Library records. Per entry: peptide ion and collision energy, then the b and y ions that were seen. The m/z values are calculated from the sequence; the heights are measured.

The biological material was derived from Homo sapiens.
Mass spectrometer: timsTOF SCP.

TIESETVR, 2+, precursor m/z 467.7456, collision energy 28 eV
{215.1390, 27} = b2
{274.1874, 23} = y2
{344.1816, 6} = b3
{375.2350, 14} = y3
{504.2776, 16} = y4
{560.2562, 16} = b5
{591.3097, 87} = y5
{720.3522, 100} = y6
{833.4363, 15} = y7

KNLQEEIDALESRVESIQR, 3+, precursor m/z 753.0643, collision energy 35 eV
{356.2292, 61} = b3
{487.7725, 78} = y8++
{503.2936, 93} = y4
{613.3304, 39} = b5
{644.3544, 25} = y11++
{701.8679, 55} = y12++
{731.4046, 94} = y6
{758.4099, 79} = y13++
{921.4656, 72} = b16++
{1008.0238, 100} = y17++
{1065.0453, 87} = y18++

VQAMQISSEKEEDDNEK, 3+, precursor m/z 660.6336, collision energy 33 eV
{228.1343, 32} = b2
{276.1554, 39} = y2
{299.1714, 46} = b3
{390.1983, 47} = y3
{430.2119, 44} = b4
{503.7198, 61} = y8++
{505.2253, 34} = y4
{558.2704, 23} = b5
{620.2522, 59} = y5
{655.2731, 27} = y11++
{671.3545, 31} = b6
{711.8152, 52} = y12++
{749.2948, 24} = y6
{758.3865, 38} = b7
{775.8445, 36} = y13++
{841.3647, 100} = y14++
{876.8832, 86} = y15++
{878.3374, 43} = y7
{940.9125, 48} = y16++
{1006.4324, 27} = y8
{1135.4750, 11} = y9
{1309.5391, 23} = y11
{1422.6230, 13} = y12

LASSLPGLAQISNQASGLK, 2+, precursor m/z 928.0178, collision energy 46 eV
{272.1605, 73} = b3
{359.1925, 76} = b4
{404.2504, 71} = y4
{472.2766, 31} = b5
{475.2875, 73} = y5
{569.3293, 61} = b6
{717.3890, 52} = y7
{739.4349, 26} = b8
{804.4210, 100} = y8
{810.4720, 81} = b9
{917.5051, 48} = y9
{1045.5636, 50} = y10
{1051.6146, 33} = b11
{1116.6007, 30} = y11